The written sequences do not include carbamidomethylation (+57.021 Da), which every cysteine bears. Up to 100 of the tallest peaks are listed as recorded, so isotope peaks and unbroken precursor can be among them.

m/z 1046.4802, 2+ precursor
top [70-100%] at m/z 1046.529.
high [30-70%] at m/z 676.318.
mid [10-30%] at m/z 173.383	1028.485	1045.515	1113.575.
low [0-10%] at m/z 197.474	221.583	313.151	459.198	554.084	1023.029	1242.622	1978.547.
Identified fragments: 676.318 -> y6; 1113.575 -> y10; 1242.622 -> y11 +E
Top candidate: CDPSLNYEPNLIPDTESK
Certainty: 0.60

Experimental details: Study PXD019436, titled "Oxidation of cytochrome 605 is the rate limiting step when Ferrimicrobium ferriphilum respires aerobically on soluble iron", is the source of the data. The material is from Ferrimicrobium acidiphilum DSM 19497. Recorded for this sample: strain: DSM 19497; material: cells. The proteins had been digested by trypsin. Recorded with HCD fragmentation (instrument: Orbitrap Fusion).